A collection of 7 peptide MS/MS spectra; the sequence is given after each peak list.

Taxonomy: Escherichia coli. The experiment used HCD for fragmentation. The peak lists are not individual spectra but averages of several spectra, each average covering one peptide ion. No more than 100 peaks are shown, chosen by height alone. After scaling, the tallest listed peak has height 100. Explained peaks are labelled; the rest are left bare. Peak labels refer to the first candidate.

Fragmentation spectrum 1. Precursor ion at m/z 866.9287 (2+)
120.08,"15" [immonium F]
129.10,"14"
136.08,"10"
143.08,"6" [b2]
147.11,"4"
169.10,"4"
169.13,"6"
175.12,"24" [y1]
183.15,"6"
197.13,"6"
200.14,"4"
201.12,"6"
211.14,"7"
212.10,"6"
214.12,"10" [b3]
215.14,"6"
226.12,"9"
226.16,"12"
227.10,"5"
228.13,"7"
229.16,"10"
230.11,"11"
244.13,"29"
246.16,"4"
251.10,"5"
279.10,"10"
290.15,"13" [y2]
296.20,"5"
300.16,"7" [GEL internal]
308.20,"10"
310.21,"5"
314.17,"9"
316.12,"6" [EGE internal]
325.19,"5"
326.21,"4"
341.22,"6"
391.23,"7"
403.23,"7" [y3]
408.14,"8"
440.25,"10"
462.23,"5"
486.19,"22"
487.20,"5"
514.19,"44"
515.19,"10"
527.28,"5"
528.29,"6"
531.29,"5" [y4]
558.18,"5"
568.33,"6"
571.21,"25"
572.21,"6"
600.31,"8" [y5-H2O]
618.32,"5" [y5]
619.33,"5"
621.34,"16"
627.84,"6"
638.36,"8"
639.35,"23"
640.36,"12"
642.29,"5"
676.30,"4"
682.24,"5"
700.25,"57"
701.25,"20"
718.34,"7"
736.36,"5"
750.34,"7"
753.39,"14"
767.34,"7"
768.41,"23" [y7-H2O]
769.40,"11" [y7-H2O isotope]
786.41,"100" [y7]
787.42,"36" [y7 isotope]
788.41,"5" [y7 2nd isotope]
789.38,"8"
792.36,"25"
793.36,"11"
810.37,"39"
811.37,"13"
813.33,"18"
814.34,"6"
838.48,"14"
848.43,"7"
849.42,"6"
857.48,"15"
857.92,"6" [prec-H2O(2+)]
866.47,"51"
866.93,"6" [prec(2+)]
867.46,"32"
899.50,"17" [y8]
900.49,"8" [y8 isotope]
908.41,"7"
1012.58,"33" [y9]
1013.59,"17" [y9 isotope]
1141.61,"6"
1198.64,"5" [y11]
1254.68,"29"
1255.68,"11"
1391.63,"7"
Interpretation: AAAF[+44.9851]EGELIPASQIDR
ID confidence: near certain, 99%

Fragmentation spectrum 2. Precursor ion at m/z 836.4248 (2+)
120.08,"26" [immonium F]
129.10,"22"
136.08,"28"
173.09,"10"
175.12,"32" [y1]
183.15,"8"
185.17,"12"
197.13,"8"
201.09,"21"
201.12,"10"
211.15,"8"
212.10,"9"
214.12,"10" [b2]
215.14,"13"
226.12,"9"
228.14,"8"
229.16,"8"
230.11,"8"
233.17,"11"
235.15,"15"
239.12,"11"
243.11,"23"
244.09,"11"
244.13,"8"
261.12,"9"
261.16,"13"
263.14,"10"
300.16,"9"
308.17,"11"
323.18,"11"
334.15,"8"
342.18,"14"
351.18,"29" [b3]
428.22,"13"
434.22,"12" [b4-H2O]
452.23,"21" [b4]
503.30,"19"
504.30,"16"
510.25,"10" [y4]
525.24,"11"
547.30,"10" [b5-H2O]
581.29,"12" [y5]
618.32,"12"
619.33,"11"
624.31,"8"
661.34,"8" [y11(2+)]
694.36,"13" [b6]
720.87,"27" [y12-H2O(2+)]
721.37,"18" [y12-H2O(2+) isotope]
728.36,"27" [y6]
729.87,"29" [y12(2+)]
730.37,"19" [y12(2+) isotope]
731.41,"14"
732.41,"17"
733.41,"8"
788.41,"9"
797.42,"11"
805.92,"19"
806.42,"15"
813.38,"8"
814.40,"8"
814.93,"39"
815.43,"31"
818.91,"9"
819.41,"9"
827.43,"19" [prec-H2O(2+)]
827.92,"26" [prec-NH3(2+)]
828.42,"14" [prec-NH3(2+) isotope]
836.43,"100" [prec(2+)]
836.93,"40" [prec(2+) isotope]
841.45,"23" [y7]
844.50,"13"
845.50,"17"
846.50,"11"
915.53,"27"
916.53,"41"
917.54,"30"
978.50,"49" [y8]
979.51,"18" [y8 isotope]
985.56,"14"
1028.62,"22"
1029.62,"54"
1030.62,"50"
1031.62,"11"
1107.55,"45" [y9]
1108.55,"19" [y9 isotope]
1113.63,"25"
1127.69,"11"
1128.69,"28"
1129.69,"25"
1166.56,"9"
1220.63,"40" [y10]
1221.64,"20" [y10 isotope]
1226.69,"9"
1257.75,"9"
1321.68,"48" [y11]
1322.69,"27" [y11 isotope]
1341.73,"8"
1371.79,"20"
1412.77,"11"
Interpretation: [+43.0058]-GIHTLEHLFAGFMR
ID confidence: near certain, 99%

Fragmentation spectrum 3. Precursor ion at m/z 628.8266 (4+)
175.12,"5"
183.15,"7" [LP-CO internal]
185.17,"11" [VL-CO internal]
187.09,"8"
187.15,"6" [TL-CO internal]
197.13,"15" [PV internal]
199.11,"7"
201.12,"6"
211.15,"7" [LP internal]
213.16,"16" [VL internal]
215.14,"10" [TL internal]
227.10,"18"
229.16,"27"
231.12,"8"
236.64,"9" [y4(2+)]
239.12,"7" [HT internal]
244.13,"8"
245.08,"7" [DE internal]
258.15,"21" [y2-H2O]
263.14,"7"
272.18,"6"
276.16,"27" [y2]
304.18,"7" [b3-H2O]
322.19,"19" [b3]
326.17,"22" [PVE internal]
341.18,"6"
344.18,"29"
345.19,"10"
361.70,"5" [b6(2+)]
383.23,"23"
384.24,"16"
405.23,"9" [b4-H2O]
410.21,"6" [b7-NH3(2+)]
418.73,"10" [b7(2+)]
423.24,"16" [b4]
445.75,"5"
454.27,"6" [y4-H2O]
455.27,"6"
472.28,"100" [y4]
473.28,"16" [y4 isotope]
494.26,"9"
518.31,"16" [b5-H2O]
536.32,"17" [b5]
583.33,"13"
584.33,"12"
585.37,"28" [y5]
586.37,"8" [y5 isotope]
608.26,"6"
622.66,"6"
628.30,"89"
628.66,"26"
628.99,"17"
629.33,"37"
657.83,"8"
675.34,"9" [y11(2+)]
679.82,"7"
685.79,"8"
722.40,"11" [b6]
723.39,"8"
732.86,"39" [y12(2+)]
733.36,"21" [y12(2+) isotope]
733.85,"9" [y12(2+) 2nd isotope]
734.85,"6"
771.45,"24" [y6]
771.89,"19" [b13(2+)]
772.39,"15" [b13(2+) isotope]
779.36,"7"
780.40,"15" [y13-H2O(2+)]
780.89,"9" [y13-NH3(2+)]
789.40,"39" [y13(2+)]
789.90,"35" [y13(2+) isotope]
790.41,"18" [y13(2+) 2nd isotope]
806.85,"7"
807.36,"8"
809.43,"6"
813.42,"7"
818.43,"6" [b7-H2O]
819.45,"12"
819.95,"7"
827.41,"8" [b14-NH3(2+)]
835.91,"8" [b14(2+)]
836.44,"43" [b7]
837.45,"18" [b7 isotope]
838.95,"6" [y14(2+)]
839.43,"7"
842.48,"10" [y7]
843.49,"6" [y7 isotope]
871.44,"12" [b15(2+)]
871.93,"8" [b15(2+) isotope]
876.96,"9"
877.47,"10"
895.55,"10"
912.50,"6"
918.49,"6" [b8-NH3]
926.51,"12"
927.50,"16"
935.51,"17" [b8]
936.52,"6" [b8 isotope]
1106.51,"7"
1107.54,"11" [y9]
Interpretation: AIHTLWNVLDELDQAWLPVEK + a sodium ion in place of a proton (+21.982 Da) (site open)
ID confidence: near certain, 99%

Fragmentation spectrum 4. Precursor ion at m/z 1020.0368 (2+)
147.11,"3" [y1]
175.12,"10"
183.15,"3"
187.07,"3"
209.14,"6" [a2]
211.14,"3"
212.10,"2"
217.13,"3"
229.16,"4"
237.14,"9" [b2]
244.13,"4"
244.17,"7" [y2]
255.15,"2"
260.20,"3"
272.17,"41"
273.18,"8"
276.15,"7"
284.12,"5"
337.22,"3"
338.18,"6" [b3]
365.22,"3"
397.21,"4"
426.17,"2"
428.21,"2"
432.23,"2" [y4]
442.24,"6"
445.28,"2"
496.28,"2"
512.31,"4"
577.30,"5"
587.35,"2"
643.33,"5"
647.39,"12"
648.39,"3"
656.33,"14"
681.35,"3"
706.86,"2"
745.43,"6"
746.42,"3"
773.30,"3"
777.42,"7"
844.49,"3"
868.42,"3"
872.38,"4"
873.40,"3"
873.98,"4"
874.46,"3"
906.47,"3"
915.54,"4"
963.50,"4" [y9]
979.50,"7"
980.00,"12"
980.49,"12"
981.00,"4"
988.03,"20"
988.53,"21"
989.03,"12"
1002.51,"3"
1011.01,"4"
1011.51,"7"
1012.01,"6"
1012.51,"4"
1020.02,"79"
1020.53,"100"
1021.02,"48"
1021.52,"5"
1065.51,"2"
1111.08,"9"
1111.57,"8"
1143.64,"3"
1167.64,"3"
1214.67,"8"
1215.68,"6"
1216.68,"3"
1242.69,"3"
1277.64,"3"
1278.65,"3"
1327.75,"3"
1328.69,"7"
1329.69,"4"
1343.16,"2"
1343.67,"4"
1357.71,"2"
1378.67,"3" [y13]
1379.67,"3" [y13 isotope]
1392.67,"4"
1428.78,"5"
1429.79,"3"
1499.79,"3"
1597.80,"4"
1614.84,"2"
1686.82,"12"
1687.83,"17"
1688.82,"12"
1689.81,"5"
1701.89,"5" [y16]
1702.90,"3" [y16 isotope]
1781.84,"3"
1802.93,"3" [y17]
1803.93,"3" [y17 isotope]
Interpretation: HVTPLLSVNDSSLMIGMPK
ID confidence: very likely, 90%

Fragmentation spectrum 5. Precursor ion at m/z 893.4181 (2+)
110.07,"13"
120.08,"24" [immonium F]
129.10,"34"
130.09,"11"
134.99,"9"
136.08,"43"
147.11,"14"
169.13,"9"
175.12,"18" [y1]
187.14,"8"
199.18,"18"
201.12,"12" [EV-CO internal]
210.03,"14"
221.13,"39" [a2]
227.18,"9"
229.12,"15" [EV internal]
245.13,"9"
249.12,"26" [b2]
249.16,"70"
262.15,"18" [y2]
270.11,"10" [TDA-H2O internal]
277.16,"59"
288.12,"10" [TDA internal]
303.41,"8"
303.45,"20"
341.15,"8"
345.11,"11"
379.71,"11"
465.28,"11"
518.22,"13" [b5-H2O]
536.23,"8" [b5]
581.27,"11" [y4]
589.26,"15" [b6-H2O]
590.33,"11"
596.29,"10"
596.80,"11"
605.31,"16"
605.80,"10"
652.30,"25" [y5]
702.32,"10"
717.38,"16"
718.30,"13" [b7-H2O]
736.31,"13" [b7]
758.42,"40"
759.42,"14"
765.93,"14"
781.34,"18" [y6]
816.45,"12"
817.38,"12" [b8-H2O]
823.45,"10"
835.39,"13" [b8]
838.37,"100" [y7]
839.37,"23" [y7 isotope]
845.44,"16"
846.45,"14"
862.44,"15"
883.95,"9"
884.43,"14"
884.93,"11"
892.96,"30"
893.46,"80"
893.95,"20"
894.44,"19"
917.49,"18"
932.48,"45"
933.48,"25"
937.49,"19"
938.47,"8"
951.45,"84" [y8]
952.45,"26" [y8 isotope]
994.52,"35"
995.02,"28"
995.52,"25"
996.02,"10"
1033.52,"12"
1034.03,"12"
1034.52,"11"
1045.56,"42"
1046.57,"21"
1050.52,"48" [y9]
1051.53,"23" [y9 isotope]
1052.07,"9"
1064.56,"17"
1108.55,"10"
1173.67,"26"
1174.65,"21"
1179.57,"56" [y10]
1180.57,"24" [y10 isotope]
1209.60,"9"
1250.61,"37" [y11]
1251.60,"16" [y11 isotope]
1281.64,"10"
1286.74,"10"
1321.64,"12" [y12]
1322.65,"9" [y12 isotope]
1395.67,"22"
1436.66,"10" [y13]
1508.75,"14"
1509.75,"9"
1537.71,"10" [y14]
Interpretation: TFTDAAEVIGEAW[+3.9949]ESR
ID confidence: near certain, 99%

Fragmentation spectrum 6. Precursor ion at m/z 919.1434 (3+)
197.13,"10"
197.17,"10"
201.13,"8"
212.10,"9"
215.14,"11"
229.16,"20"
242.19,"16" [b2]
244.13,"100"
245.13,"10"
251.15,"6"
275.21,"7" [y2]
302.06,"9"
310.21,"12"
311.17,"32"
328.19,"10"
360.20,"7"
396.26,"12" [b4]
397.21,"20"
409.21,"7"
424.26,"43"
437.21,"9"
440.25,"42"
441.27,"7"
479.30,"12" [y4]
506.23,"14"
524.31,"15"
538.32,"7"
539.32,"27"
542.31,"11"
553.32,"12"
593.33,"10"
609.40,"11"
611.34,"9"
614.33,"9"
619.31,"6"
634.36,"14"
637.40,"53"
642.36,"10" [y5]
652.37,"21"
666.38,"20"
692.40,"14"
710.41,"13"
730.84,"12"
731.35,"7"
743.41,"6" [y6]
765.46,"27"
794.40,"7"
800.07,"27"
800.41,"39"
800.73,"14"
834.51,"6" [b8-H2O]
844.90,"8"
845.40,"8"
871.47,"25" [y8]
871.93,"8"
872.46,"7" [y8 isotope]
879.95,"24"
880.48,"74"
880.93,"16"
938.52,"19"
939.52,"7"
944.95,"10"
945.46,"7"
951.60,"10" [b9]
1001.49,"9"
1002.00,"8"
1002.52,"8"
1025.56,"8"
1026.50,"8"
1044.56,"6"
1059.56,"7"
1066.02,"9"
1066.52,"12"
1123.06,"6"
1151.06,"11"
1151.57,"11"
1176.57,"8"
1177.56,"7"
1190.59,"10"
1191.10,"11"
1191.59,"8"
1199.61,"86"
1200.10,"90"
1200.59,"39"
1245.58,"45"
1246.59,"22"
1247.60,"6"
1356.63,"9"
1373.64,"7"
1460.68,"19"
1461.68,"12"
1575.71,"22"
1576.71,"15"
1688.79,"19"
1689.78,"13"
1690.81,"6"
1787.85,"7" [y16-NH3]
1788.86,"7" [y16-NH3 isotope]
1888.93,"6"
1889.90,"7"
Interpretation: KIPGLELTVLDSQC[+57.0215]C[+57.0215]GIAGTYGFKK
ID confidence: very likely, 90%

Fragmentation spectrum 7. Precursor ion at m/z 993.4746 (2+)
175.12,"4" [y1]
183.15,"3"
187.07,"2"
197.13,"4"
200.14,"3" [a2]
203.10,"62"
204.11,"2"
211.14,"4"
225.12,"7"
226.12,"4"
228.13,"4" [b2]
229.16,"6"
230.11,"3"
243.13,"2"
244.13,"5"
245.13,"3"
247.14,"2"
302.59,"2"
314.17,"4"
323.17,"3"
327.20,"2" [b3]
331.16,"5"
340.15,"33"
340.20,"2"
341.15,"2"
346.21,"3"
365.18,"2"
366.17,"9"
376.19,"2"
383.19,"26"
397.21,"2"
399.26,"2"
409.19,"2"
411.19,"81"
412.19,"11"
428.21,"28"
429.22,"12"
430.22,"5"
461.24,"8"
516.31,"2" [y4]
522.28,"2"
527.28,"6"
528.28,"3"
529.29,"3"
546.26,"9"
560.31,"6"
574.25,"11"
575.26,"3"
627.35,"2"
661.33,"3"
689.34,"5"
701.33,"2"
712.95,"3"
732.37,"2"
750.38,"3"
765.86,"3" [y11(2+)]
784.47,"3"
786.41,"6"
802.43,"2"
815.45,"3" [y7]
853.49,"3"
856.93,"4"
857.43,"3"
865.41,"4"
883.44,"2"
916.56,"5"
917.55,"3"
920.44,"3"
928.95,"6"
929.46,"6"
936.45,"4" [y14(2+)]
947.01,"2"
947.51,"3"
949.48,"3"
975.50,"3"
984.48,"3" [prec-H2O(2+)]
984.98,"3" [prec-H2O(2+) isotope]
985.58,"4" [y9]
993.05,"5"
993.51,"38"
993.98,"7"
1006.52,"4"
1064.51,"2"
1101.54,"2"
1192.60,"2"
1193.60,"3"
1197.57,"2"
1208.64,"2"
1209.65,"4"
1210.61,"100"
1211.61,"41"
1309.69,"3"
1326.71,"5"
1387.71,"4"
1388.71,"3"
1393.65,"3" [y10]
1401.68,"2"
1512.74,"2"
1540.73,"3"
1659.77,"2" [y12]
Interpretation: NLVEHC[+305.0682]GIALDEVLR
ID confidence: very likely, 90%